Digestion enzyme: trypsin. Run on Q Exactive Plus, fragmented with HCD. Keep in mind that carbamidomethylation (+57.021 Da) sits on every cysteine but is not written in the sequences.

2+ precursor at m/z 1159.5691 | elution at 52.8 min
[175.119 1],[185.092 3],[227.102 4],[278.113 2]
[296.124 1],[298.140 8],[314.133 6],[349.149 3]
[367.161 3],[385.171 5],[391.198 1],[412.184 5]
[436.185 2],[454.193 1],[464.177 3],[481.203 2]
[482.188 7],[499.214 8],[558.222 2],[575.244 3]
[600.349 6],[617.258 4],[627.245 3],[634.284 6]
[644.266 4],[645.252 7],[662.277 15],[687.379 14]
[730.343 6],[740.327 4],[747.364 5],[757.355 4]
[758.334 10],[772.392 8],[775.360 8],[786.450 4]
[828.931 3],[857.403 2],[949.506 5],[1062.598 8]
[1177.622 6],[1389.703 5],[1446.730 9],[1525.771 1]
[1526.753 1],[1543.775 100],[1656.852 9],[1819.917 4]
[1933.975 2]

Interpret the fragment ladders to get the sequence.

Precursor (2+) at m/z 1159.5691: neutral mass 2317.124 Da.

Starting from water plus a proton (19.018), the y series reads from the C-terminus:
y1 175.119: +156.101 = R
y? 600.349: +425.230 = an unassigned stretch
y? 687.379: +87.030 = S
y? 786.450: +99.071 = V
y? 949.506: +163.056 = Y
y? 1062.598: +113.092 = L/I
y? 1177.622: +115.024 = D
y? 1389.703: +212.081 = perhaps D + P (order unknown)
y? 1446.730: +57.027 = G
y? 1543.775: +97.045 = P
y? 1656.852: +113.077 = L/I
y? 1819.917: +163.065 = Y
y? 1933.975: +114.058 = N
Last y -> MH+ (whole peptide): 384.16 = an unassigned stretch

Here is the b series, read from the N-terminus and starting from a proton (1.007):
b2 185.092: +184.085 = perhaps P + S (order unknown)
b3 314.133: +129.041 = E
b4 385.171: +71.038 = A
b5 499.214: +114.043 = N
b6 662.277: +163.063 = Y
b7 775.360: +113.083 = L/I

What the steps support is <184.085>EANYLPG<212.081>DLYVS<425.230>R; they leave the rest open. Mass does not tell L from I, so L stands for either.

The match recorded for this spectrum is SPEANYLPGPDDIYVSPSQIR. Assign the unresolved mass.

184.085 Da is SP, whose residues add up to 184.085.
212.081 Da is PD, whose residues add up to 212.080.
425.230 Da is PSQI, whose residues add up to 425.227.
The whole peptide comes to 2317.123 Da, against 2317.124 measured.

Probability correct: 0.99
Identified fragments:
| m/z | ion |
|---|---|
| 175.119 | y1 |
| 185.092 | b2 |
| 227.102 | internal-PE |
| 278.113 | internal-NY |
| 296.124 | b3-H2O |
| 298.140 | internal-PEA |
| 314.133 | b3 |
| 349.149 | internal-ANY |
| 367.161 | b4-H2O |
| 385.171 | b4 |
| 391.198 | internal-NYL |
| 412.184 | internal-PEAN |
| 481.203 | b5-H2O |
| 482.188 | b5-NH3 |
| 499.214 | b5 |
| 575.244 | internal-PEANY |
| 600.349 | y5 |
| 634.284 | a6 |
| 644.266 | b6-H2O |
| 645.252 | b6-NH3 |
| 662.277 | b6 |
| 687.379 | y6 |
| 747.364 | a7 |
| 757.355 | b7-H2O |
| 758.334 | b7-NH3 |
| 772.392 | y14++ |
| 775.360 | b7 |
| 786.450 | y7 |
| 828.931 | y15++ |
| 949.506 | y8 |
| 1062.598 | y9 |
| 1177.622 | y10 |
| 1389.703 | y12 |
| 1446.730 | y13 |
| 1525.771 | y14-H2O |
| 1526.753 | y14-NH3 |
| 1543.775 | y14 |
| 1656.852 | y15 |
| 1819.917 | y16 |
| 1933.975 | y17 |